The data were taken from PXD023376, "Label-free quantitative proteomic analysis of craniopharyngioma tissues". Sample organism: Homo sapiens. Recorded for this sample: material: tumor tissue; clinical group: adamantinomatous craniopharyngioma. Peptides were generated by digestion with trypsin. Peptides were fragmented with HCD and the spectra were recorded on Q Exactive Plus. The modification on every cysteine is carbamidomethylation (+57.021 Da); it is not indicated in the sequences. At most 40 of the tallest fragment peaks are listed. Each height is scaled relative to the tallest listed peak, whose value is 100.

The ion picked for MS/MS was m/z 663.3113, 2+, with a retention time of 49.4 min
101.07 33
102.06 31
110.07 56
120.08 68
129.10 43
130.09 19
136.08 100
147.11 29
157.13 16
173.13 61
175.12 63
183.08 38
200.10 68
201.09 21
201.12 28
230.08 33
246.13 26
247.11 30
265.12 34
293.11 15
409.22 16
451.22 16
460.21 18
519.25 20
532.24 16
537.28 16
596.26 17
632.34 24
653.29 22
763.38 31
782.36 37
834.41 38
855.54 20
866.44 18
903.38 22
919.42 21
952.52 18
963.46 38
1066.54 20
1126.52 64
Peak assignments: y1 +R at 175.12, y4 +ETN at 519.25, y5 +L at 632.34, y6 +M at 763.38, y7 +A at 834.41, y8 +E at 963.46, y9 +Y at 1126.52, b2 +AQ at 200.10, b2-NH3 at 183.08, immonium Q at 101.07, immonium E at 102.06, immonium Y at 136.08
What it could be:
* AQYEAMLETNR [99%]
Mods: none | Elemental formula: C55H88N16O20S | Monoisotopic mass: 1324.6082 Da | Bond coverage: 7 of 10 | Protein: Keratin, type I cuticular Ha8 (KRT38, O76015) | Organism: Homo sapiens | Observed mass: 1324.608 Da | Order not shown by the fragments: A1-Q2, E8-N10